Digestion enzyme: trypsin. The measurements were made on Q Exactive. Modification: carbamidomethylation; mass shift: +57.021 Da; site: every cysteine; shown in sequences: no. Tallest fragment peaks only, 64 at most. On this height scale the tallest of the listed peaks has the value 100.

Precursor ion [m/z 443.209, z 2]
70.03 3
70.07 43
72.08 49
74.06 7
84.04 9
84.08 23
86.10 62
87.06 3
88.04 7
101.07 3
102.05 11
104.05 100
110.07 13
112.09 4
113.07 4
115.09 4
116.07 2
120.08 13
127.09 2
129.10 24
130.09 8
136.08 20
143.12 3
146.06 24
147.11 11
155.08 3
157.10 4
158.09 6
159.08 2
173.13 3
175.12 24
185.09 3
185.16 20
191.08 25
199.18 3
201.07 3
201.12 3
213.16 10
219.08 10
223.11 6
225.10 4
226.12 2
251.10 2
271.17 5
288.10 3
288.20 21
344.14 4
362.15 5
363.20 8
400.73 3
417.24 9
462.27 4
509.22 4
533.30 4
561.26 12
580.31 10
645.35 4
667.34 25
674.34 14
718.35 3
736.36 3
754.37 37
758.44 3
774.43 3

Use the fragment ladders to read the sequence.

Precursor m/z 443.209 at 2+ works out to 884.403 Da neutral mass.

Reading from the C-terminal end, the y series starts at water plus a proton (19.018):
y1 175.12: +156.10 = R
y2 288.20: +113.08 = L/I
y3 417.24: +129.04 = E
y4 580.31: +163.07 = Y
y5 667.34: +87.03 = S
y6 754.37: +87.03 = S
The gap from the last y ion to the whole peptide (MH+) is 131.04, which corresponds to M

The peptide matched here is MSSYELR; its mass is calculated as 884.406 Da. These steps cannot tell L from I.

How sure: confident, 99%
Ions assigned: 175.12 is y1 +R; 288.20 is y2 +L; 417.24 is y3 +E; 580.31 is y4 +Y; 667.34 is y5 +S; 754.37 is y6 +S; 219.08 is b2 +MS; 158.09 is y1-17; 271.17 is y2-17; 736.36 is y6-18; 201.07 is b2-18; 288.10 is b3-18; 191.08 is a2; 223.11 is int. SY-28; 251.10 is int. SY; 84.04 is E-18 immonium; 86.10 is L/I immonium; 102.05 is E immonium; 104.05 is M immonium; 112.09 is R-17 immonium; 136.08 is Y immonium
Probably co-isolated: SHHFPGEAVSTR (3+), giving 225.10 is b2; 362.15 is b3; 363.20 is y3; 462.27 is y4; 509.22 is b4; 533.30 is y5